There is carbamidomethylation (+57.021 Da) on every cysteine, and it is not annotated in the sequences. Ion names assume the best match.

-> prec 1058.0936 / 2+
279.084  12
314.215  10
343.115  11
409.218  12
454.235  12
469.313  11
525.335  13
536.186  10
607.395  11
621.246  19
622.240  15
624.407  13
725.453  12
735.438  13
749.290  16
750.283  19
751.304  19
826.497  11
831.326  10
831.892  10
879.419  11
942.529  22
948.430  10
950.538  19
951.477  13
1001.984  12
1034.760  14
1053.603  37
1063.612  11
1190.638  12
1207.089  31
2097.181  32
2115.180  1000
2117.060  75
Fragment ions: y3 +AYR (409.218); y11 (1190.638); y18(2+) (950.538); b5 (525.335); b6 +V (624.407); b10 (1053.603); b7-18 (735.438); parent (2115.180)
Putative peptide: KSPIVVEATQPSAVLSVAYR, probability 90%
Molecular formula: C95H159N25O29; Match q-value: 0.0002; Protein's organism: Caulobacter vibrioides; Precursor neutral mass: 2114.173 Da; Order taken from the database: K1-S2, P3-V5, E7-T9, P11-V17, A18-R20

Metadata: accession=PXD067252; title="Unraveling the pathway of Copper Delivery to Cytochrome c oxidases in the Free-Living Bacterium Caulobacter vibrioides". The biological material was derived from Caulobacter vibrioides NA1000. The digestion used trypsin. Mass spectrometer used: timsTOF Pro.